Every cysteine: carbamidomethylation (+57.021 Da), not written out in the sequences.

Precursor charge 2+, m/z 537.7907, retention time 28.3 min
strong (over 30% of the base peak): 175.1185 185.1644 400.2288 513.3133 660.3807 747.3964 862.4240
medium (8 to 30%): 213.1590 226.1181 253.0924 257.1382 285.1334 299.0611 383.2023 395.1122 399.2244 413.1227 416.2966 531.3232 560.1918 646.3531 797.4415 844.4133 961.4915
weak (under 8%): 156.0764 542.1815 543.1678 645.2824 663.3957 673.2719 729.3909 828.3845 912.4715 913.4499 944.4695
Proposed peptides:
1. IVDTDDLKR | 0.99
Modified residues: none | Monoisotopic mass: 1073.5717 Da | Error: -4.5 ppm | Explained intensity: 57% | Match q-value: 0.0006 | Neutral mass: 1073.567 Da | Peptide ends: one end was not made by the enzyme
Marked peaks: 175.1185 y1; 185.1644 a2; 213.1590 b2; 416.2966 y3; 513.3133 y4-H2O; 531.3232 y4; 646.3531 y5; 729.3909 y6-H2O; 747.3964 y6; 844.4133 y7-H2O; 862.4240 y7; 944.4695 y8-NH3; 961.4915 y8

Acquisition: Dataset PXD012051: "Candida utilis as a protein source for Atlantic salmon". Source species: Salmo salar. Sample conditions: material: blood plasma. Cleaved with trypsin. Measurements were performed with Q Exactive as the instrument.